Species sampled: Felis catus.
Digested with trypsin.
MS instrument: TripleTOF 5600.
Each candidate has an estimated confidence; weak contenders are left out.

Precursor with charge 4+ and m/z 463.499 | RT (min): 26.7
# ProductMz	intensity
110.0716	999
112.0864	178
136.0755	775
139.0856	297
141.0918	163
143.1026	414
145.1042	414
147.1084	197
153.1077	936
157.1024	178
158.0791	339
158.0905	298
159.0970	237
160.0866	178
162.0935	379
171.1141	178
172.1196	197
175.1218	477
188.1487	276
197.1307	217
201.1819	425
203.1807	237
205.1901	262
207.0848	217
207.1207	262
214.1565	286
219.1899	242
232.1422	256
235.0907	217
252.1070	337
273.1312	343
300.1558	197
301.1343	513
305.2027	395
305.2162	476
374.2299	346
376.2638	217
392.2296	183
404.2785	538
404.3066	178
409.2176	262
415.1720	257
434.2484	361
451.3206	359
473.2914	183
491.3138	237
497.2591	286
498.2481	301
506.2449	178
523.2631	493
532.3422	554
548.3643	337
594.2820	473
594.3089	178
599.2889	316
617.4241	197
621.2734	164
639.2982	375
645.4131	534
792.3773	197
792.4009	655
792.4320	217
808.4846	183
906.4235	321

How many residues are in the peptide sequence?
It has 13 residues.

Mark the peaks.
175.1218,y1 +R
409.2176,y3 +SF
523.2631,y4 +N
594.3089,y5 +A
792.4009,y7 +PT
404.2785,b1 +[+304.2054]-V
532.3422,b2 +Q
645.4131,b3 +I
808.4846,b4 +Y
158.0905,y1-NH3
506.2449,y4-NH3
617.4241,a3
415.1720,internal YHN
110.0716,Imm-H
112.0864,Imm-R-NH3
136.0755,Imm-Y

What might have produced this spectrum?
[+304.2054]-VQIYHNPTANSFR
Confidence: confident
Lower-ranked matches: n/a

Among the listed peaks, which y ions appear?
y1, y3, y4, y5 and y7.